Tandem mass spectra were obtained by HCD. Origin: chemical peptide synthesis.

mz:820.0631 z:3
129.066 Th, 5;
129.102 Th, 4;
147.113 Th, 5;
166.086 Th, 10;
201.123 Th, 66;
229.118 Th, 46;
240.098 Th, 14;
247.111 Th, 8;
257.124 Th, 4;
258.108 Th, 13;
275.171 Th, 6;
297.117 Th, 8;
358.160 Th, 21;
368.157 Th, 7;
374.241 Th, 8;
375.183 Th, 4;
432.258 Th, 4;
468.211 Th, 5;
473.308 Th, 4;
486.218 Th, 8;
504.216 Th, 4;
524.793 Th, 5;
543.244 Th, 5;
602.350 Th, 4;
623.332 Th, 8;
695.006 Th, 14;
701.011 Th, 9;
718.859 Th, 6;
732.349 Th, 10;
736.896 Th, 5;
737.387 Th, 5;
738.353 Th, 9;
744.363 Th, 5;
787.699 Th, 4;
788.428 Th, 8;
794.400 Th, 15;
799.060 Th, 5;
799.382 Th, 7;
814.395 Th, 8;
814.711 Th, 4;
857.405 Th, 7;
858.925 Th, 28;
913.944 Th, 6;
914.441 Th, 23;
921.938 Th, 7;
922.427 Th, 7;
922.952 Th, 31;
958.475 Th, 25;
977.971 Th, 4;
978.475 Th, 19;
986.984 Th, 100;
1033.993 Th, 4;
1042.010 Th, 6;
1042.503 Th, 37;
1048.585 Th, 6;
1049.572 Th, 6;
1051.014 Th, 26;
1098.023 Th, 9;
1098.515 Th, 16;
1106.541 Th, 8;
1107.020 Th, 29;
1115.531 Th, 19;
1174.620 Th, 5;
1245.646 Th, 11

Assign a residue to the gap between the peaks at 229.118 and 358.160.
The distance between the peaks is 129.042, which fits the residue mass of glutamate (E), 129.043.

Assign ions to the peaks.
147.113: y1 | 275.171: y2 | 374.241: y3 | 473.308: y4 | 602.350: y5 | 788.428: y6 | 1174.620: y9 | 1245.646: y10 | 623.332: y10(2+) | 736.896: y12(2+) | 794.400: y13(2+) | 858.925: y14(2+) | 922.952: y15(2+) | 958.475: y16(2+) | 986.984: y17(2+) | 1051.014: y18(2+) | 701.011: y18(3+) | 1115.531: y19(2+) | 229.118: b2 | 358.160: b3 | 486.218: b4 | 543.244: b5 | 129.102: y1-H2O | 913.944: y15-H2O(2+) | 914.441: y15-NH3(2+) | 977.971: y17-H2O(2+) | 978.475: y17-NH3(2+) | 1042.010: y18-H2O(2+) | 1042.503: y18-NH3(2+) | 1106.541: y19-H2O(2+) | 1107.020: y19-NH3(2+) | 468.211: b4-H2O | 201.123: a2 | 814.395: precursor-NH3(3+) | 129.066: int(GA) | 240.098: int(EQ-H2O) | 257.124: int(QGA) | 258.108: int(EQ)

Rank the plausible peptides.
* DLEQGAQEDQVAEEKWEVVQK [0.99]